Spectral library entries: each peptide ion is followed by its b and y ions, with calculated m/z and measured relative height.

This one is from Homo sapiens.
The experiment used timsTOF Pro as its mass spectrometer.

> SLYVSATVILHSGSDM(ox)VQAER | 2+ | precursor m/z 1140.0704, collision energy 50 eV
<pre>
375.20;50 (y_3)
550.29;100 (b_5)
722.37;7 (b_7)
821.44;41 (b_8)
864.39;33 (y_7)
934.52;26 (b_9)
951.42;56 (y_8)
1008.44;38 (y_9)
1047.61;65 (b_10)
1095.47;63 (y_10)
1232.53;44 (y_11)
1345.62;20 (y_12)
1458.70;20 (y_13)
1557.77;36 (y_14)
1658.82;55 (y_15)
</pre>

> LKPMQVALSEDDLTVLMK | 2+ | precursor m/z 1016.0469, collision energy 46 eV
<pre>
391.24;97 (y_3)
490.31;63 (y_4)
591.35;63 (y_5)
697.41;55 (b_6)
704.44;100 (y_6)
881.53;37 (b_8)
934.49;30 (y_8)
1150.57;42 (y_10)
1263.65;77 (y_11)
1334.69;78 (y_12)
1433.76;54 (y_13)
</pre>

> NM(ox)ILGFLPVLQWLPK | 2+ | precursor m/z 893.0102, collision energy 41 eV
<pre>
262.09;57 (b_2)
375.17;43 (b_3)
488.25;60 (b_4)
543.33;38 (y_4)
545.28;100 (b_5)
692.34;39 (b_6)
805.43;54 (b_7)
980.59;36 (y_8)
1093.68;33 (y_9)
1297.77;11 (y_11)
1410.85;43 (y_12)
</pre>

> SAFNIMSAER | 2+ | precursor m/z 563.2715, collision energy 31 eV
<pre>
304.16;58 (y_2)
420.19;29 (b_4)
462.23;85 (y_4)
533.27;97 (b_5)
593.27;100 (y_5)
706.36;41 (y_6)
820.40;32 (y_7)
967.47;42 (y_8)
</pre>

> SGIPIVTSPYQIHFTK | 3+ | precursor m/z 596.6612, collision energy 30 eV
<pre>
258.14;35 (b_3)
355.20;30 (b_4)
395.23;100 (y_3)
468.28;28 (b_5)
517.28;51 (y_8++)
532.29;78 (y_4)
560.79;34 (y_9++)
611.32;48 (y_10++)
645.37;35 (y_5)
660.85;56 (y_11++)
668.40;18 (b_7)
717.39;32 (y_12++)
765.92;82 (y_13++)
773.43;36 (y_6)
936.49;19 (y_7)
1033.55;65 (y_8)
1120.58;27 (y_9)
1221.63;36 (y_10)
1320.69;27 (y_11)
</pre>

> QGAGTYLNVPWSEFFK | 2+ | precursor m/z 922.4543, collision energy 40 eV
<pre>
415.19;100 (b_5)
578.26;33 (b_6)
657.32;38 (y_5)
691.34;57 (b_7)
843.40;67 (y_6)
904.45;68 (b_9)
940.46;79 (y_7)
1039.52;74 (y_8)
1153.57;71 (y_9)
1266.65;9 (y_10)
1429.72;61 (y_11)
</pre>

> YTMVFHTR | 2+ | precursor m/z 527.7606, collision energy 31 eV
<pre>
276.17;100 (y_2)
413.23;16 (y_3)
560.29;91 (y_4)
659.36;53 (y_5)
790.40;95 (y_6)
891.45;98 (y_7)
</pre>

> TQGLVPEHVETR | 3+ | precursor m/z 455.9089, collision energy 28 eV
<pre>
276.17;29 (y_2)
287.14;35 (b_3)
321.17;30 (y_5++)
405.21;26 (y_3)
434.22;40 (y_7++)
481.26;17 (b_9++)
483.75;27 (y_8++)
504.28;33 (y_4)
641.34;60 (y_5)
770.38;29 (y_6)
867.43;100 (y_7)
966.50;25 (y_8)
</pre>

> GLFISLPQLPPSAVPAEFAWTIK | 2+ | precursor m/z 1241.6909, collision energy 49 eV
<pre>
318.18;96 (b_3)
361.24;80 (y_3)
631.38;100 (b_6)
969.58;82 (b_9)
1062.56;46 (y_9)
1513.80;36 (y_14)
</pre>

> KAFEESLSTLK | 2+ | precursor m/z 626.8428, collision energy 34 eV
<pre>
260.20;60 (y_2)
347.21;65 (b_3)
561.36;63 (y_5)
605.29;78 (b_5)
648.39;93 (y_6)
777.44;39 (y_7)
892.44;83 (b_8)
906.48;77 (y_8)
993.49;63 (b_9)
1053.55;100 (y_9)
1124.58;65 (y_10)
</pre>